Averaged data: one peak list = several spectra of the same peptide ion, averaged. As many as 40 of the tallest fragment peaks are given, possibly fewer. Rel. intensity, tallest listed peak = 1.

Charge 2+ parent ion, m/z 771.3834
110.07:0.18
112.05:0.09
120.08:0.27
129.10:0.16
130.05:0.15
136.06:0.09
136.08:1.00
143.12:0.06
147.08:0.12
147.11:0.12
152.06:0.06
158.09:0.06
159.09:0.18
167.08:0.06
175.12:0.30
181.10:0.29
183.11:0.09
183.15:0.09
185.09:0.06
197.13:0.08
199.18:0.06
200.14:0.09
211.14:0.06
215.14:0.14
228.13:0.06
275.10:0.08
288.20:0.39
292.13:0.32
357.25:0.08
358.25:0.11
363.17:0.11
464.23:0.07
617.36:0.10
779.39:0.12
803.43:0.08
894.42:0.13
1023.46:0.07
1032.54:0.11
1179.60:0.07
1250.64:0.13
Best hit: YQAFTQADLTN(deam)LR - 99%
Modifications: deamidation on N11; Chemical formula: C68H104N18O23; Explained intensity: 55%; Backbone bonds with an ion: 7 of 12; Residues the ladder does not order: Y1-Q2, T5-Q6, A7-D8, L9-N11
Annotated peaks: 120.08 = F immonium, 136.08 = Y immonium, 158.09 = y1-NH3+, 175.12 = y1+, 197.13 = int. LT-H2O, 215.14 = int. LT, 275.10 = b2-NH3+, 288.20 = y2+, 292.13 = b2+, 363.17 = b3+, 617.36 = y5+, 803.43 = y7+, 1032.54 = y9+, 1179.60 = y10+, 1250.64 = y11+

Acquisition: Organism: Escherichia coli. Frag. method: HCD.